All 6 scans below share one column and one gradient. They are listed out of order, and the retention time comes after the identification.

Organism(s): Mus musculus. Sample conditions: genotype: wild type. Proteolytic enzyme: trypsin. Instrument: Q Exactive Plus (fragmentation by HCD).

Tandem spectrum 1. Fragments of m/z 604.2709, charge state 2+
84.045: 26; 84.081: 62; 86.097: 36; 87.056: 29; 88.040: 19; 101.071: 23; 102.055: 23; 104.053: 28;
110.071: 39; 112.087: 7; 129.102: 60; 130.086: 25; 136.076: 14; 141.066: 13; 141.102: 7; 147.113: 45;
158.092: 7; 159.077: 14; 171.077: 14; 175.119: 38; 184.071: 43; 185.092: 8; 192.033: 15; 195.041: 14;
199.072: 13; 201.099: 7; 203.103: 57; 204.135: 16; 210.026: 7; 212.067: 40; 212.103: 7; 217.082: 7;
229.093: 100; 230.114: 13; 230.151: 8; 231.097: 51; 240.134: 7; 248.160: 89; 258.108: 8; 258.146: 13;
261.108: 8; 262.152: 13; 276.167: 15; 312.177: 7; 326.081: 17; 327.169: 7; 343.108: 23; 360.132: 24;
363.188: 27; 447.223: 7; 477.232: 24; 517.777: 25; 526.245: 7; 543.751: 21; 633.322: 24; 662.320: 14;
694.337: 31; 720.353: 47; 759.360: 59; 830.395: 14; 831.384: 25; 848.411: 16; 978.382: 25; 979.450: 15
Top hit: NNMQSGVNN[+0.9840]TK
Confidence: 98%
Peak annotations: immonium Q-NH3 = 84.045 | immonium K-NH3 = 84.081 | a1 = 87.056 | immonium Q = 101.071 | immonium M = 104.053 | y1-H2O = 129.102 | y1-NH3 = 130.086 | y1 = 147.113 | a2 = 201.099 | b2-NH3 = 212.067 | b2 = 229.093 | y2-H2O = 230.151 | y2 = 248.160 | b3-NH3 = 343.108 | b3 = 360.132 | y3 = 363.188 | y4 = 477.232 | y6 = 633.322 | y7 = 720.353 | y8-H2O = 830.395 | y8-NH3 = 831.384 | y8 = 848.411 | y9 = 979.450
Recorded at 25.3 min

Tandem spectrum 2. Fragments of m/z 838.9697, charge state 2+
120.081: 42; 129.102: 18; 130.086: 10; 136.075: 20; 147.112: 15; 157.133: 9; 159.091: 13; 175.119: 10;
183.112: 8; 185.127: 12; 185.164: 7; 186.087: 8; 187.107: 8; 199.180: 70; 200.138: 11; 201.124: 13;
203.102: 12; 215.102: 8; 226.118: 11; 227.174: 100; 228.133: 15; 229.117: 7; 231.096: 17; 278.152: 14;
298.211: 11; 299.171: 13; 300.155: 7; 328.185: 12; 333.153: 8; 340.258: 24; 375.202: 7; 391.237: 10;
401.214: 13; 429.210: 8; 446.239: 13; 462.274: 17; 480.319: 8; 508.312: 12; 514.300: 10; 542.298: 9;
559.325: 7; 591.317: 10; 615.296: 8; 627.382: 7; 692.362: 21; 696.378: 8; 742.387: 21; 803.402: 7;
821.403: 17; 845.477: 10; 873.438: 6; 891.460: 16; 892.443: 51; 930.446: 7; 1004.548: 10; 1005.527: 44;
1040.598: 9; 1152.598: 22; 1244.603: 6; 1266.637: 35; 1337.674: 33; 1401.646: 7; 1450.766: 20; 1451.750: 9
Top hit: ILLANFLAQ[+0.9840]TEALMK
Confidence: 99%
Peak annotations: immonium F = 120.081 | y1-H2O = 129.102 | y1-NH3 = 130.086 | y1 = 147.112 | int(LA-CO) = 157.133 | int(LA) = 185.127 | int(AN) = 186.087 | a2 = 199.180 | int(Q[+0.9840]T-CO) = 203.102 | b2 = 227.174 | int(Q[+0.9840]T) = 231.096 | y2 = 278.152 | int(LLA) = 298.211 | int(LAN) = 299.171 | int(ANF) = 333.153 | b3 = 340.258 | int(NFL) = 375.202 | y3 = 391.237 | int(LANF) = 446.239 | y4 = 462.274 | b5-NH3 = 508.312 | y5 = 591.317 | y6 = 692.362 | y7-H2O = 803.402 | y7 = 821.403 | y8 = 892.443 | y9 = 1005.527 | y10 = 1152.598 | y11 = 1266.637 | y12 = 1337.674 | y13 = 1450.766
Recorded at 166.7 min

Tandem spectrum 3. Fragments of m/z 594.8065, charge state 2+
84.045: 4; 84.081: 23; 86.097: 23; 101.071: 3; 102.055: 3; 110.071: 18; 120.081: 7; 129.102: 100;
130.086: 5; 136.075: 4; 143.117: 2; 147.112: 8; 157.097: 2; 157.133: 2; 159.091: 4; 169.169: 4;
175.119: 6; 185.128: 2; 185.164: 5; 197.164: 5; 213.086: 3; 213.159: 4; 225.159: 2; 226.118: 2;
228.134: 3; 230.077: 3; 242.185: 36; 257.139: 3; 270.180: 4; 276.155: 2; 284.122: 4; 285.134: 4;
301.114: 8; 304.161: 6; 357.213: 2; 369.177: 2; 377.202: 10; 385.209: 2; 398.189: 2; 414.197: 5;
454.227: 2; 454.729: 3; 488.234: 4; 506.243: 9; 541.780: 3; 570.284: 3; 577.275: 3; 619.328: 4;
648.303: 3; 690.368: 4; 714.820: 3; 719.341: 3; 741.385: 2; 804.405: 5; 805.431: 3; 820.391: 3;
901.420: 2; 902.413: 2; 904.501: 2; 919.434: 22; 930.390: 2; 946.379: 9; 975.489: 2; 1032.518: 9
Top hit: [+57.0215]-VLDNAIETEK
Confidence: 90%
Peak annotations: immonium E-H2O = 84.045 | immonium K-NH3 = 84.081 | immonium L/I = 86.097 | immonium E = 102.055 | a1 = 129.102 | y1-NH3 = 130.086 | y1 = 147.112 | b1 = 157.097 | int(AI-CO) = 157.133 | int(AI) = 185.128 | int(DN) = 230.077 | a2 = 242.185 | b2 = 270.180 | y2 = 276.155 | int(DNA) = 301.114 | a3 = 357.213 | y3 = 377.202 | b3 = 385.209 | int(LDNA) = 414.197 | y4-H2O = 488.234 | y4 = 506.243 | b5 = 570.284 | y5 = 619.328 | y6 = 690.368 | y7 = 804.405 | y8-H2O = 901.420 | y8-NH3 = 902.413 | y8 = 919.434 | y9 = 1032.518
Recorded at 53.3 min

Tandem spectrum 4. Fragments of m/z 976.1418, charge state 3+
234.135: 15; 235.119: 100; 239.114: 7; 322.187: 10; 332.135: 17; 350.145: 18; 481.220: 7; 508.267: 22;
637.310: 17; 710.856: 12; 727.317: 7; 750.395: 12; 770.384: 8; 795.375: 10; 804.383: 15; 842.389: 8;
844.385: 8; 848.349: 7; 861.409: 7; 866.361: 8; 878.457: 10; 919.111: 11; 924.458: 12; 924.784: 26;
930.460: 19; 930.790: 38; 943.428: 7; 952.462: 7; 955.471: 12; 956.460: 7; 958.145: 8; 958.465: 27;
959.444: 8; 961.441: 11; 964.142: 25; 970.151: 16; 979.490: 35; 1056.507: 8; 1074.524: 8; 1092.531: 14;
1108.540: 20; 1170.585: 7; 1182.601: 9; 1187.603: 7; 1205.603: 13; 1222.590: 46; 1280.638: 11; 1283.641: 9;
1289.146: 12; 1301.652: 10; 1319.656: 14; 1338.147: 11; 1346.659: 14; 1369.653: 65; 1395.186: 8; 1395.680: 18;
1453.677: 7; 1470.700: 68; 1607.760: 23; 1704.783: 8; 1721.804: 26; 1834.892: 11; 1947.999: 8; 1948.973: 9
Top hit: HPN[+0.9840]GTQETILLNHTFNETQIEWFR
Confidence: 99%
Peak annotations: b2 = 235.119 | int(HT) = 239.114 | y2 = 322.187 | b3-H2O = 332.135 | b3 = 350.145 | b9-H2O 2+ = 481.220 | y3 = 508.267 | y4 = 637.310 | y5 = 750.395 | b14-H2O 2+ = 770.384 | y12-H2O 2+ = 795.375 | y12 2+ = 804.383 | b8-H2O = 848.349 | y13 2+ = 861.409 | b8 = 866.361 | y6 = 878.457 | y23 3+ = 930.460 | y23 3+ iso1 = 930.790 | b9-H2O = 961.441 | parent-H2O 3+ = 970.151 | y7 = 979.490 | b10-H2O = 1074.524 | b10 = 1092.531 | y8 = 1108.540 | b11-H2O = 1187.603 | b11 = 1205.603 | y9 = 1222.590 | y21-NH3 2+ = 1280.638 | y21 2+ = 1289.146 | b12-H2O = 1301.652 | b12 = 1319.656 | y22-NH3 2+ = 1338.147 | y22 2+ = 1346.659 | y10 = 1369.653 | y23 2+ = 1395.186 | y23 2+ iso1 = 1395.680 | y11-NH3 = 1453.677 | y11 = 1470.700 | y12 = 1607.760 | y13-NH3 = 1704.783 | y13 = 1721.804 | y14 = 1834.892 | y15 = 1947.999
Recorded at 145.2 min

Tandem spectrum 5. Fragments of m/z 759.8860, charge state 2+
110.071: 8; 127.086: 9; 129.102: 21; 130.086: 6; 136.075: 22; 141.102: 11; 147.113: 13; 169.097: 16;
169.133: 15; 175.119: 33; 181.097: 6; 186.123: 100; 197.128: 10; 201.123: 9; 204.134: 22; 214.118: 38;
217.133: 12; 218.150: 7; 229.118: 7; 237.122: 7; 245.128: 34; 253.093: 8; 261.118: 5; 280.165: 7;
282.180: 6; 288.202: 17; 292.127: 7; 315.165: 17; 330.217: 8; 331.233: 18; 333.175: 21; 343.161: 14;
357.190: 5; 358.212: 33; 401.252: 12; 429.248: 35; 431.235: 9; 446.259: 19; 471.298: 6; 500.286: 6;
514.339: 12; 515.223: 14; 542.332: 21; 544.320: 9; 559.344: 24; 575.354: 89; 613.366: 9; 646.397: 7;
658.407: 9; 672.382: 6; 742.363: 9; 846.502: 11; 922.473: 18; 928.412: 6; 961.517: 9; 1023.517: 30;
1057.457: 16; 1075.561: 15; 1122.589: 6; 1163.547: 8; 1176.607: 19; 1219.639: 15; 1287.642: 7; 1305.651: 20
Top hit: NVETNN[+0.9840]STVLIEGK
Confidence: 95%
Peak annotations: y1-H2O = 129.102 | y1-NH3 = 130.086 | y1 = 147.113 | a2 = 186.123 | y2 = 204.134 | b2 = 214.118 | a3 = 315.165 | y3 = 333.175 | b3 = 343.161 | y4 = 446.259 | y5 = 559.344 | y6 = 658.407 | y9 = 961.517 | y10 = 1075.561 | y11 = 1176.607 | y12-H2O = 1287.642 | y12 = 1305.651
Recorded at 67.9 min

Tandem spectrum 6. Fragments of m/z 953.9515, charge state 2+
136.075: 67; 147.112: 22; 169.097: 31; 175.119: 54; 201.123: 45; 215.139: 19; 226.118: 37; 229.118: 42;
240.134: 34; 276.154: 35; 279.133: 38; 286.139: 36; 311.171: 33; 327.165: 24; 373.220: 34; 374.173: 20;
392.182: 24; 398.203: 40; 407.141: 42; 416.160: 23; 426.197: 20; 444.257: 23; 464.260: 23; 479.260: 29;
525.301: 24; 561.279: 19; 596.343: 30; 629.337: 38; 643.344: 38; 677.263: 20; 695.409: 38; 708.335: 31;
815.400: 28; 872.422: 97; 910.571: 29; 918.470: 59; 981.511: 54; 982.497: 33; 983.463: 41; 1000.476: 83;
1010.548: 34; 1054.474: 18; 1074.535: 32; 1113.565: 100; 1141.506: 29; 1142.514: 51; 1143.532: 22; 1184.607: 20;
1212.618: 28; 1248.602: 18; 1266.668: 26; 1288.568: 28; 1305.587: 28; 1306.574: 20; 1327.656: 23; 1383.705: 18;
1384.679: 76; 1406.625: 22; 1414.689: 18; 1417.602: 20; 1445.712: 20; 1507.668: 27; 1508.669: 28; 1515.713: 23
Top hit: EVYMGN[+0.9840]VIQGGEGQAPTR
Confidence: 99%
Peak annotations: immonium Y = 136.075 | y1 = 175.119 | a2 = 201.123 | b2 = 229.118 | y3 = 373.220 | b3-H2O = 374.173 | b3 = 392.182 | int(QAPT) = 398.203 | y4 = 444.257 | y6 = 629.337 | b6-H2O = 677.263 | y8 = 815.400 | y9 = 872.422 | y10 = 1000.476 | y11 = 1113.565 | y13 = 1327.656 | y14 = 1384.679 | y15 = 1515.713
Recorded at 85.4 min